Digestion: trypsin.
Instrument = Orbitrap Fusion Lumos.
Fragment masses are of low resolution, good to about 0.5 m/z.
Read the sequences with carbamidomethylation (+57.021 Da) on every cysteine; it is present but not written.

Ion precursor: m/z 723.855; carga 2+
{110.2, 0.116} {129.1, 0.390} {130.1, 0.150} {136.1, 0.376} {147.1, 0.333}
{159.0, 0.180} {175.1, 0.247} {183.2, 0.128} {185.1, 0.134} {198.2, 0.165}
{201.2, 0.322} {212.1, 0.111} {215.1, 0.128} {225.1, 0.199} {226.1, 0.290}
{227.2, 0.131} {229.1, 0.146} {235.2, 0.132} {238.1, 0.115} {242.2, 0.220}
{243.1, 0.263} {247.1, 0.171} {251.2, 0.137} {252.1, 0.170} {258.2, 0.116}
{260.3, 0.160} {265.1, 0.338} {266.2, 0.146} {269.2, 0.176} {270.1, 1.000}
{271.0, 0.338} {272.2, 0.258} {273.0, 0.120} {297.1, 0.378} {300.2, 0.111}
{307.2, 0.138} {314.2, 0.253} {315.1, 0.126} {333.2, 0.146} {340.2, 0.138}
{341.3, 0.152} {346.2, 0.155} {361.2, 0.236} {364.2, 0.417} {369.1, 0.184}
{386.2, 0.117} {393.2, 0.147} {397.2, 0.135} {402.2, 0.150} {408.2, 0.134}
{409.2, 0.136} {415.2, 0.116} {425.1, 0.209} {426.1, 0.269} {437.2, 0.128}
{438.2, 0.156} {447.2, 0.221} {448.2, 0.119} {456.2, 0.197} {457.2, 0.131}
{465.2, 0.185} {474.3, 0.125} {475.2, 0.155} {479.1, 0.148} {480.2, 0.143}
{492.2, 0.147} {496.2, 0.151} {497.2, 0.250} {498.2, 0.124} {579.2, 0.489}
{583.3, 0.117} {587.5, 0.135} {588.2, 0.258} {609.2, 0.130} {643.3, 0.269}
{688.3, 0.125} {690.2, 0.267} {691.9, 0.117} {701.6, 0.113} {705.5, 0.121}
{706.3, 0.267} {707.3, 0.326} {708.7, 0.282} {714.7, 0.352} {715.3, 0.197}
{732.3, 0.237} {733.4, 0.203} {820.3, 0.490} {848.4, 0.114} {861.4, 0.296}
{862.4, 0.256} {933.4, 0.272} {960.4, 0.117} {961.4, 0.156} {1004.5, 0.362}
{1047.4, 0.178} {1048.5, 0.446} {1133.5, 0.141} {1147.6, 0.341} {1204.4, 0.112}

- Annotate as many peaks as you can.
  y1	147.1
y2	307.2
y3	364.2
y4	492.2
y5	579.2
y6	707.3
y7	820.3
y8	933.4
y9	1004.5
y10	1133.5
y11	1204.4
b2	243.1
b3	314.2
y1-H2O	129.1
y3-H2O	346.2
y4-NH3	475.2
b2-H2O	225.1
b2-NH3	226.1
b3-NH3	297.1
b4-H2O	425.1
b4-NH3	426.1
b5-H2O	496.2
b5-NH3	497.2
a2	215.1
a4	415.2
precursor-H2O^2	714.7

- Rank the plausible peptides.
  QNAEALLQSQGCK
Confidence: very high

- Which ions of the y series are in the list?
  y1, y2, y3, y4, y5, y6, y7, y8, y9, y10 and y11.

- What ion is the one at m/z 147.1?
  The signal at m/z 147.1 is annotated y1: the last residue (K), charge 1+.